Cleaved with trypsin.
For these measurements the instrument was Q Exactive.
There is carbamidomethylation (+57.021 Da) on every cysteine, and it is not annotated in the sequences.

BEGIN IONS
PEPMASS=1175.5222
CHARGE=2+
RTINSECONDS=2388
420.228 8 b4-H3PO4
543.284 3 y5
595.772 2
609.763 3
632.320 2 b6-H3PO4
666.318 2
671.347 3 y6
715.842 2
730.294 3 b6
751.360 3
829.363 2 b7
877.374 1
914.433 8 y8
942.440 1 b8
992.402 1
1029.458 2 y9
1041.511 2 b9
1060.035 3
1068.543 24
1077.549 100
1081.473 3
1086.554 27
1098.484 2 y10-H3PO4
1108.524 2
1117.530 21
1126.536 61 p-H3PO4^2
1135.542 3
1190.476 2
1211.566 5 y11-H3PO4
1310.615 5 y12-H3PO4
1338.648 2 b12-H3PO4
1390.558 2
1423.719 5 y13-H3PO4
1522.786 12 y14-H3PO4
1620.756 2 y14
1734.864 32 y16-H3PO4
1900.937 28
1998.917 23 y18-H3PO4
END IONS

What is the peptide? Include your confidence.
RPPS[+79.9663]PDVIVLS[+79.9663]DNEQPSSPR
Probability: 99%

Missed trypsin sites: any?
None.

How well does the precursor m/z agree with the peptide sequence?
-4.5 ppm, based on a calculated m/z of 1175.5274.

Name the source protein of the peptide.
Transcriptional repressor p66-alpha (GATAD2A, Q86YP4), residues 97 to 116.